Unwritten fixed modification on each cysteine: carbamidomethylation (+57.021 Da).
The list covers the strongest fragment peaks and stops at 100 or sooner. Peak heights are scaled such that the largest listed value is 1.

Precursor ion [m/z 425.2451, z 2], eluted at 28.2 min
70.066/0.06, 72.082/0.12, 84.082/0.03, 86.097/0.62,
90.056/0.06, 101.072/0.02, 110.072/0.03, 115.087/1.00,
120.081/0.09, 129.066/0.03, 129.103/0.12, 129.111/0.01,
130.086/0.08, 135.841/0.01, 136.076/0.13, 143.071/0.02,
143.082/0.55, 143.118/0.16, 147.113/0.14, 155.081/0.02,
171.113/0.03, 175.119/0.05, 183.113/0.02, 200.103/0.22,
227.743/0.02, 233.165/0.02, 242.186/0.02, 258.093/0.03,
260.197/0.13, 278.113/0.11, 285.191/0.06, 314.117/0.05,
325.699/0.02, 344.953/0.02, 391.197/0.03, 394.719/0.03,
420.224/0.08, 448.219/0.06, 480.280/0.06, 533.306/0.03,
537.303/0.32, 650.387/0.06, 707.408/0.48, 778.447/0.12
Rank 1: AAGLGGYLK
Est. probability: 0.99
Mods: none
Formula: C39H64N10O11
Calculated monoisotopic mass: 848.4756 Da
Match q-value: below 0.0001
Protein: ATP synthase subunit a (atpB, Q1DFA0)
Protein positions: 170-178
Species: Myxococcus xanthus
Measured neutral mass: 848.476 Da
Residues the ladder does not order: G6-Y7
Assigned peaks: 84.082 -> Imm-K-NH3, 86.097 -> Imm-L/I, 101.072 -> int AG-CO, 115.087 -> a2, 129.066 -> int AG, 129.103 -> y1-H2O, 130.086 -> y1-NH3, 136.076 -> Imm-Y, 143.082 -> b2, 143.118 -> int GL-CO, 147.113 -> y1, 171.113 -> int GL, 200.103 -> b3, 242.186 -> y2-H2O, 260.197 -> y2, 278.113 -> int GGY, 325.699 -> y6(2+), 391.197 -> int LGGY, 480.280 -> y4, 537.303 -> y5, 650.387 -> y6, 707.408 -> y7, 778.447 -> y8

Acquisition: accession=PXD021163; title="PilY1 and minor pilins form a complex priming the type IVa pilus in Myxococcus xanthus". Sample species: Myxococcus xanthus DK 1622. The sample: strain: DK1622 derivative. Protein cleavage by trypsin. Run on Q Exactive.